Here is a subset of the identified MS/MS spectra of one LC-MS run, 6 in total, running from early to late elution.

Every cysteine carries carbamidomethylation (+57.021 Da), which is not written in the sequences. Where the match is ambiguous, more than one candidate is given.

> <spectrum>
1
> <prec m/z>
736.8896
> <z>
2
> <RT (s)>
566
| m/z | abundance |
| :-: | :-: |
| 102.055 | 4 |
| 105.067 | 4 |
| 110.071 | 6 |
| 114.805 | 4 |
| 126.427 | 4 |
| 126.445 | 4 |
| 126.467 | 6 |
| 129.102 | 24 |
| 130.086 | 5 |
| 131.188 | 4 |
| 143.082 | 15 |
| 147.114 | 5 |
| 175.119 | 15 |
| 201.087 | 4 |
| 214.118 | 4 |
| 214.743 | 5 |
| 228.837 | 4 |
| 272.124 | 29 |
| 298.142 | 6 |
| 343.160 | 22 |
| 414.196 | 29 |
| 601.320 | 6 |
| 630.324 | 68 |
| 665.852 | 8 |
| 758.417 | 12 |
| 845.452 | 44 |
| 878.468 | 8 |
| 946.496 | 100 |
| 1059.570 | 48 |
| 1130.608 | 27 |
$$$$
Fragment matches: 175.119 [y1], 630.324 [y6], 758.417 [y7], 845.452 [y8], 946.496 [y9], 1059.570 [y10], 1130.608 [y11], 601.320 [y12^2+], 665.852 [y13^2+], 143.082 [b2], 272.124 [b3], 343.160 [b4], 414.196 [b5], 201.087 [internal-AE], 102.055 [imm. E]
Call: AAEAALTSKPAASER
Confidence in the match: confident, 99%
Alternatives: n/a
Precursor error: +1.1 ppm
Intensity explained: 82%
Bonds covered: 9 of 14
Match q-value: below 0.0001

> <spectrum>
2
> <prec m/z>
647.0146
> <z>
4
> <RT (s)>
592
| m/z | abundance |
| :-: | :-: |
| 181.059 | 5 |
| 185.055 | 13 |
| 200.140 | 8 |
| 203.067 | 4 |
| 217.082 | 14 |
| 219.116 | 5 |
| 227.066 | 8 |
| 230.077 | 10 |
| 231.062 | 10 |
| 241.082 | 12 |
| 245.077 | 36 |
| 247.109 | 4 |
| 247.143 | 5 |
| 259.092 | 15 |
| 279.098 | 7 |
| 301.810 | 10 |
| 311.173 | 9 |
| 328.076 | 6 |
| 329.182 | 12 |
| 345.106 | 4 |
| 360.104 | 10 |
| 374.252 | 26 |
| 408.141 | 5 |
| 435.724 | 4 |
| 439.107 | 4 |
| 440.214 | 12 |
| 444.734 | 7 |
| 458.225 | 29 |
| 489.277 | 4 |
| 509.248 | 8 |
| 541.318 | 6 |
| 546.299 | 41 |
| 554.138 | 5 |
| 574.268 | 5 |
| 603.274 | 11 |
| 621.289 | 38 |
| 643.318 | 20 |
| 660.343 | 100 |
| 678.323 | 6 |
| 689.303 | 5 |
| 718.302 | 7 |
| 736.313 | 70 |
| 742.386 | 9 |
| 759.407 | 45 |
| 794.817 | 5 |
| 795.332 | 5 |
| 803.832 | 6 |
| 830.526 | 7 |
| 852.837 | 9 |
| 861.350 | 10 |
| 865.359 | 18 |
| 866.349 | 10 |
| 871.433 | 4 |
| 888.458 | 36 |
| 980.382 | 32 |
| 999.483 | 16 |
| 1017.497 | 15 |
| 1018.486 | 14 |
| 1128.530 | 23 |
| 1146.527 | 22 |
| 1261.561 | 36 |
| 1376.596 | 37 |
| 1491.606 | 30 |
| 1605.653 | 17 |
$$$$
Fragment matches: 374.252 [y3], 489.277 [y4], 546.299 [y5], 660.343 [y6], 759.407 [y7], 888.458 [y8], 444.734 [y8^2+], 1017.497 [y9], 509.248 [y9^2+], 1146.527 [y10], 1261.561 [y11], 1376.596 [y12], 1491.606 [y13], 1605.653 [y14], 200.140 [b2], 329.182 [b3], 458.225 [b4], 621.289 [b5], 736.313 [b6], 865.359 [b7], 980.382 [b8], 643.318 [y6-NH3], 742.386 [y7-NH3], 871.433 [y8-NH3], 435.724 [y8-H2O^2+], 999.483 [y9-H2O], 1128.530 [y10-H2O], 794.817 [y14-NH3^2+], 311.173 [b3-H2O], 440.214 [b4-H2O], 603.274 [b5-H2O], 718.302 [b6-H2O], 203.067 [internal-DD-CO], 217.082 [internal-DE-CO], 227.066 [internal-DE-H2O], 230.077 [internal-DN], 231.062 [internal-DD], 241.082 [internal-EE-H2O], 245.077 [internal-DE], 259.092 [internal-EE], 279.098 [internal-YD], 345.106 [internal-DND], 360.104 [internal-DED], 408.141 [internal-EYD]
Call: KAEEYDEDNDDDEEEVNGDAKR
Confidence in the match: confident, 99%
Alternatives: n/a
Precursor error: -1.1 ppm
Intensity explained: 87%
Bonds covered: 18 of 21
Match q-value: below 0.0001

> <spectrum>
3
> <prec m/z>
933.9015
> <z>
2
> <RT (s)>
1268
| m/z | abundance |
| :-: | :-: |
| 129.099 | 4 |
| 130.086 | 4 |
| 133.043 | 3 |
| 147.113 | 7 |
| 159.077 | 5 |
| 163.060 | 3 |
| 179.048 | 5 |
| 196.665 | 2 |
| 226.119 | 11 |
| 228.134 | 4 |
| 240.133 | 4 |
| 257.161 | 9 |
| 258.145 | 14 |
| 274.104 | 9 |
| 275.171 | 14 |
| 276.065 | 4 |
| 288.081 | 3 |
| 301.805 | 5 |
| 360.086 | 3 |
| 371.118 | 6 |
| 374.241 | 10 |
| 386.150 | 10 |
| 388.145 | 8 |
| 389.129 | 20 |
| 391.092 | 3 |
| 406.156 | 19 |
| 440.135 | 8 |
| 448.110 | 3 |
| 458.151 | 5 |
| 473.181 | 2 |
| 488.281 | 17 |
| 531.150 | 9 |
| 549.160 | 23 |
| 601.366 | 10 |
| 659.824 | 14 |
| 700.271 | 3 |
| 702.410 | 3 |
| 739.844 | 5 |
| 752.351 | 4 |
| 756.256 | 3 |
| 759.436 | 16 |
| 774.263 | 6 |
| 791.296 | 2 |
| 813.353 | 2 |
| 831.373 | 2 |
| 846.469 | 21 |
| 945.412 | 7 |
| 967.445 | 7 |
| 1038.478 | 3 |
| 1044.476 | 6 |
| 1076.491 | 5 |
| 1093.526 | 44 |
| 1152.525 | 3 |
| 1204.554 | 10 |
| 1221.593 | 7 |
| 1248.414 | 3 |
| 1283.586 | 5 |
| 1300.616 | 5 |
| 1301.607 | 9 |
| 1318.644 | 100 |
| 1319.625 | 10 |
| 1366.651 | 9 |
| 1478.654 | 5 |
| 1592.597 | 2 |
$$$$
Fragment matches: 147.113 [y1], 275.171 [y2], 374.241 [y3], 488.281 [y4], 601.366 [y5], 702.410 [y6], 759.436 [y7], 846.469 [y8], 1093.526 [y10], 1221.593 [y11], 1318.644 [y12], 659.824 [y12^2+], 1478.654 [y13], 739.844 [y13^2+], 159.077 [b2], 274.104 [b3], 389.129 [b4], 549.160 [b5], 774.263 [b7], 130.086 [y1-NH3], 257.161 [y2-H2O], 258.145 [y2-NH3], 1076.491 [y10-NH3], 1204.554 [y11-NH3], 1300.616 [y12-H2O], 1301.607 [y12-NH3], 371.118 [b4-H2O], 531.150 [b5-H2O], 756.256 [b7-H2O], 1248.414 [b12-H2O], 226.119 [internal-PQ], 228.134 [internal-LN], 276.065 [internal-DC], 288.081 [internal-GDD], 386.150 [internal-CPQ], 391.092 [internal-DDC], 448.110 [internal-GDDC], 473.181 [internal-PQCS], 133.043 [imm. C(cam)]
Call: TGDDCPQCSSGTLNVQK
Confidence in the match: confident, 99%
Alternatives: n/a
Precursor error: +0.0 ppm
Intensity explained: 78%
Bonds covered: 14 of 16
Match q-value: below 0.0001

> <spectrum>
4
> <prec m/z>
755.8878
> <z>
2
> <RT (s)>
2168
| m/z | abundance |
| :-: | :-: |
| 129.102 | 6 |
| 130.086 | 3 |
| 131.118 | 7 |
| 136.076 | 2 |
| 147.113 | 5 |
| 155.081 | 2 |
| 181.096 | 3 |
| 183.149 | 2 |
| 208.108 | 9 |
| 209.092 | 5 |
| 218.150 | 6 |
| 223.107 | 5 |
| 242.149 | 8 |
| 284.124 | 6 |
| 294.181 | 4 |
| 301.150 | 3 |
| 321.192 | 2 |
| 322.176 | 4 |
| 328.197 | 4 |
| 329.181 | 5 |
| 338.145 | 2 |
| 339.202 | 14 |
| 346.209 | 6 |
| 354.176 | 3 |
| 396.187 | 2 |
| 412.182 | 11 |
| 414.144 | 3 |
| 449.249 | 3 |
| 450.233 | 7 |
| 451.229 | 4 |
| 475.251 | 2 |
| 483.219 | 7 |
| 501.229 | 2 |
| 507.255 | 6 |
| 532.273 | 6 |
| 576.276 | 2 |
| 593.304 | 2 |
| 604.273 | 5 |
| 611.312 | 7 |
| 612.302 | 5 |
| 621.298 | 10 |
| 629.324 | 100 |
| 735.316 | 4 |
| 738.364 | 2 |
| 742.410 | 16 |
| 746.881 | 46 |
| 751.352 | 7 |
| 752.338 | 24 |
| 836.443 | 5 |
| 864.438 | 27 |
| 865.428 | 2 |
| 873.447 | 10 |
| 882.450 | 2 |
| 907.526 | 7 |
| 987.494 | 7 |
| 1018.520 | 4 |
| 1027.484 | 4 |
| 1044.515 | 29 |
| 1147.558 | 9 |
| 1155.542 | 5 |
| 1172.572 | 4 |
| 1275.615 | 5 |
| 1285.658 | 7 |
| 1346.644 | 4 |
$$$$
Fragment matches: 147.113 [y1], 218.150 [y2], 346.209 [y3], 475.251 [y4], 532.273 [y5], 629.324 [y6], 742.410 [y7], 873.447 [y8], 987.494 [y9], 1044.515 [y10], 1172.572 [y11], 1285.658 [y12], 339.202 [b3], 882.450 [b8], 129.102 [y1-H2O], 130.086 [y1-NH3], 328.197 [y3-H2O], 329.181 [y3-NH3], 611.312 [y6-H2O], 612.302 [y6-NH3], 1027.484 [y10-NH3], 1155.542 [y11-NH3], 208.108 [b2-H2O], 209.092 [b2-NH3], 321.192 [b3-H2O], 322.176 [b3-NH3], 449.249 [b4-H2O], 450.233 [b4-NH3], 507.255 [b5-NH3], 621.298 [b6-NH3], 751.352 [b7-H2O], 752.338 [b7-NH3], 864.438 [b8-H2O], 865.428 [b8-NH3], 1018.520 [b10-H2O], 1147.558 [b11-H2O], 1275.615 [b12-H2O], 1346.644 [b13-H2O], 746.881 [precursor-H2O^2+], 155.081 [internal-PG], 242.149 [internal-LQ], 284.124 [internal-PGE], 412.182 [internal-PGEQ], 483.219 [internal-PGEQA]
Call: QPLQGNMLPGEQAK
Confidence in the match: confident, 99%
Alternatives: n/a
Precursor error: +0.1 ppm
Intensity explained: 87%
Bonds covered: 12 of 13
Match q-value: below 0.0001

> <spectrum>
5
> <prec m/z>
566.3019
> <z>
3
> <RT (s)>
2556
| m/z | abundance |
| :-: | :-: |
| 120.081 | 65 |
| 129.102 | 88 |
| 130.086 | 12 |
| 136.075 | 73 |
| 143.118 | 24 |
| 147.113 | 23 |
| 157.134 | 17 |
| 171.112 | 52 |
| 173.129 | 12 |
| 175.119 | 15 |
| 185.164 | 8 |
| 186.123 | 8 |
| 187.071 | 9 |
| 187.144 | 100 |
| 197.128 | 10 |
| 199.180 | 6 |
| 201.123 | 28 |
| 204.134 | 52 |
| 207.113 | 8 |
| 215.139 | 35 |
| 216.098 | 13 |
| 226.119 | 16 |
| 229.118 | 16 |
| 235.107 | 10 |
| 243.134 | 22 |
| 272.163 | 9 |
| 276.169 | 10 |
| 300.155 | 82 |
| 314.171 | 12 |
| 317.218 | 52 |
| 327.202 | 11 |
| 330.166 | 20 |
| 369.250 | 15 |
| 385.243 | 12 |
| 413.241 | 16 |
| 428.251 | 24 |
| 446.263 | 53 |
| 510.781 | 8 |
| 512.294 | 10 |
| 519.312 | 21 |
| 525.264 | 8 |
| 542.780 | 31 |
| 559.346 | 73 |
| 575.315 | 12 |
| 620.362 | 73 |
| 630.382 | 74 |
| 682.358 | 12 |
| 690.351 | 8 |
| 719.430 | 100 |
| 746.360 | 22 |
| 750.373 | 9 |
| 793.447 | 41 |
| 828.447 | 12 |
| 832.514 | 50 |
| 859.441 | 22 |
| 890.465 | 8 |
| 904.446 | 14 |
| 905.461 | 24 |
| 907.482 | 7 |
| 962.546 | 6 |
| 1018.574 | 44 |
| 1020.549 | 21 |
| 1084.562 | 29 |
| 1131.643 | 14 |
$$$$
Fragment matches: 147.113 [y1], 204.134 [y2], 317.218 [y3], 446.263 [y4], 559.346 [y5], 630.382 [y6], 793.447 [y7], 907.482 [y8], 276.169 [b2], 575.315 [b5], 904.446 [b8], 129.102 [y1-H2O], 130.086 [y1-NH3], 186.123 [y2-H2O], 428.251 [y4-H2O], 890.465 [y8-NH3], 525.264 [b9-H2O^2+], 314.171 [internal-AIE], 120.081 [imm. F], 136.075 [imm. Y]
Call: FKAVENTNYAIELGK
Confidence in the match: confident, 99%
Alternatives: n/a
Precursor error: +0.4 ppm
Intensity explained: 40%
Bonds covered: 10 of 14
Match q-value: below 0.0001
Likely interfering peptide: LGEIVTSATLK (2+), giving 171.112 [b2], 300.155 [b3], 413.241 [b4], 519.312 [y5], 620.362 [y6], 719.430 [y7], 832.514 [y8], 1018.574 [y10]

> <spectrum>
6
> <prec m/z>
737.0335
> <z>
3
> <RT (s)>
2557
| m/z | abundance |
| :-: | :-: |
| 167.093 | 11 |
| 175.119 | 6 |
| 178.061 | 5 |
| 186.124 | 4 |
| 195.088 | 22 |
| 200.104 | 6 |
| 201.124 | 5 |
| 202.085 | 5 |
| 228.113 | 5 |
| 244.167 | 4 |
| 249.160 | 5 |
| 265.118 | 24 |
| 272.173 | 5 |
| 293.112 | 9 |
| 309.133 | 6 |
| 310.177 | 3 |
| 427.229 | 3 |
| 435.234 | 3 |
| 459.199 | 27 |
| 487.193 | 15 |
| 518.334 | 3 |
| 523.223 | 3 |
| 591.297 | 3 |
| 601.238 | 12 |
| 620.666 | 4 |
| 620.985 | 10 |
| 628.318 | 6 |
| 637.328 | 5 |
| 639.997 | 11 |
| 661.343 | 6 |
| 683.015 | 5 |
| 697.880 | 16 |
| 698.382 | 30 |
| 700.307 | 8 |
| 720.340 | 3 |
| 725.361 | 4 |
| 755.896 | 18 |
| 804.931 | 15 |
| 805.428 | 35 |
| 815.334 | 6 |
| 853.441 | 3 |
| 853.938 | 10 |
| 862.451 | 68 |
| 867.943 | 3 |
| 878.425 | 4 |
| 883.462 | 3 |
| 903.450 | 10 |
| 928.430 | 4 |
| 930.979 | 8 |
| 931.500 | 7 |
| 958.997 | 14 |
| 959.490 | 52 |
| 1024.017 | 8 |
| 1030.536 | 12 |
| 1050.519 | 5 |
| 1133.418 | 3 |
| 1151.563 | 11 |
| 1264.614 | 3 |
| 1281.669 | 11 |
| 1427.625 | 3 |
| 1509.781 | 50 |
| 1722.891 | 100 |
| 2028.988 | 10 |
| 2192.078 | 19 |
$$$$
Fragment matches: 175.119 [y1], 272.173 [y2], 435.234 [y3], 1281.669 [y10], 697.880 [y11^2+], 1509.781 [y12], 804.931 [y13^2+], 1722.891 [y14], 958.997 [y16^2+], 293.112 [b2], 487.193 [b4], 601.238 [b5], 700.307 [b6], 815.334 [b7], 928.430 [b8], 661.343 [y5-NH3], 903.450 [y7-NH3], 1050.519 [y8-NH3], 1151.563 [y9-NH3], 853.441 [y14-NH3^2+], 2028.988 [y17-NH3], 265.118 [a2], 459.199 [a4], 167.093 [internal-GH-CO], 195.088 [internal-GH], 309.133 [internal-GHN]
Call: YEGHNVDILTFNQSRYPR
Confidence in the match: confident, 99%
Alternatives: n/a
Precursor error: +3.4 ppm
Intensity explained: 51%
Bonds covered: 9 of 17
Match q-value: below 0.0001

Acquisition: The sample material stems from Sordaria macrospora. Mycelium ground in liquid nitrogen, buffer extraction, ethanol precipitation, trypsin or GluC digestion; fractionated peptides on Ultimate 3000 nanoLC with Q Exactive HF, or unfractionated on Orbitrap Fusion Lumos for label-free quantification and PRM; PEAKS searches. Conditions of this sample: strain: R19027 (wild type); genotype: wild type; genome: PRJNA391581; material: mycelium; time: 7 days; medium: BMM liquid medium; method: trypsin digestion, pH 8. Digestion: trypsin.